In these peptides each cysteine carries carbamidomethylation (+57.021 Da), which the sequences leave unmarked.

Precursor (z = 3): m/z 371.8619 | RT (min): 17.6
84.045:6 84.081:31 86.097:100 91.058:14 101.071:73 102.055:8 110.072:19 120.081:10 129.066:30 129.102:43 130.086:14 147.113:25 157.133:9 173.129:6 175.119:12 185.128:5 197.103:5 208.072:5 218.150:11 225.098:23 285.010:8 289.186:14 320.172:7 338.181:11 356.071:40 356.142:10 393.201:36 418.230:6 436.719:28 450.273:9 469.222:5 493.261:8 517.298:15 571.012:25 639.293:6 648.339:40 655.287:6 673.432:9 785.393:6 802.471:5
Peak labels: y1 +K = 147.113 | y2 +A = 218.150 | y3 +A = 289.186 | y4 +E = 418.230 | y5 +V = 517.298 | y6 +M = 648.339 | y7 +H = 785.393 | y7++ = 393.201 | y8++ +S = 436.719 | y9++ +L = 493.261 | b2 +GA = 129.066 | y1-H2O = 129.102 | y1-NH3 = 130.086 | a2 = 101.071 | int(AL-CO) = 157.133 | int(AL) = 185.128 | int(SH-CO) = 197.103 | int(SH) = 225.098 | int(LSH-H2O) = 320.172 | int(LSH) = 338.181 | int(SHM) = 356.142 | int(LSHM) = 469.222 | imm(E-H2O) = 84.045 | imm(K-NH3) = 84.081 | imm(L/I) = 86.097 | imm(E) = 102.055 | imm(H) = 110.072
Candidate: GALSHMVEAAK
Confidence: 99%
Close rivals: none in contention
Modified residues: none | Molecular formula: C47H80N14O15S | Precursor mass error: -0.9 ppm | Intensity explained: 79% | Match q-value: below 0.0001 | Source protein: 5-methyltetrahydropteroyltriglutamate--homocysteine S-methyltransferase (SMACR_05345, A0A8S8ZWH3) | Location: 749-759 | Precursor neutral mass: 1112.564 Da

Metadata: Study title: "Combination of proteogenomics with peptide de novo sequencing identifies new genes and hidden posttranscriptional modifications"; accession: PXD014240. The specimen is from Sordaria macrospora. The sample: strain: R19027 (wild type); genotype: wild type; genome: PRJNA391581; material: mycelium; time: 7 days; medium: BMM liquid medium; method: trypsin digestion, pH 8. The protein sample was treated with trypsin for digestion.